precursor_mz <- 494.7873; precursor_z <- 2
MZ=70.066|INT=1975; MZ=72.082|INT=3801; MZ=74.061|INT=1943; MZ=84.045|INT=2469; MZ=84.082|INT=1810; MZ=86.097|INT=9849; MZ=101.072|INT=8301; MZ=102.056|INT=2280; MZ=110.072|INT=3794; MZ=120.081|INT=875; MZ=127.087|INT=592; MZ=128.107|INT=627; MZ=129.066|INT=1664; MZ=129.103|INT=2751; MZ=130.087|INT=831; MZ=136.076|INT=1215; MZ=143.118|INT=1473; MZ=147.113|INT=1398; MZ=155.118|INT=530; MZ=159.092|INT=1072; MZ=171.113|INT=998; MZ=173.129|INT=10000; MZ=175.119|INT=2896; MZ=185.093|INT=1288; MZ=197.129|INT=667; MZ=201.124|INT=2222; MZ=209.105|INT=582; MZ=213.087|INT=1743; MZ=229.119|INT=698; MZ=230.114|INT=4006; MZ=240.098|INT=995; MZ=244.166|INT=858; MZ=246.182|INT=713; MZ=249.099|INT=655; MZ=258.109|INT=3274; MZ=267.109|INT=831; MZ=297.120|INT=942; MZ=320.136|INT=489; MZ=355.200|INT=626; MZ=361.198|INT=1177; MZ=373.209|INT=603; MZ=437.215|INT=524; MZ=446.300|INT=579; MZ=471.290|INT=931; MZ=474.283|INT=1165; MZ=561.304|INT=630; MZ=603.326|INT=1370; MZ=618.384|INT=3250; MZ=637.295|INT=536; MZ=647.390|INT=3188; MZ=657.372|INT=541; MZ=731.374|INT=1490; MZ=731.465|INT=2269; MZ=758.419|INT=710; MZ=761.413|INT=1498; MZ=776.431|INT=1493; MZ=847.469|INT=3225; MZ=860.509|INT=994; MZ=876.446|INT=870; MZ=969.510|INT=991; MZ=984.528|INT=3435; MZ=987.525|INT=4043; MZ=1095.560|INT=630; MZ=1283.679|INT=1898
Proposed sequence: (cam)-AEITASLVK - 0.80
Annotation:
86.10  immonium L/I
101.07  a1
230.11  a2
72.08  immonium V
258.11  b2
618.38  y6
129.10  y1-H2O
84.05  immonium E-H2O
102.06  immonium E
731.47  y7
74.06  immonium T
84.08  immonium K-NH3
129.07  b1
147.11  y1
240.10  b2-H2O
860.51  y8
130.09  y1-NH3
246.18  y2
373.21  int. ITAS
446.30  y4

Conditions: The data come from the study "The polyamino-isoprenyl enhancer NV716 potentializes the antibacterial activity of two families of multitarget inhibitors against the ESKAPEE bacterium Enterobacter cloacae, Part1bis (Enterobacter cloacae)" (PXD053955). Organism: Enterobacter cloacae. Experimental condition: strain: ATCC 23355; material: cell lysate; extract: streptavidin enrichment of click-labelled proteins. The digestion used trypsin. Data were collected on Q Exactive Plus. Processing: isotope clusters collapsed and converted to charge 1; other peaks left as measured.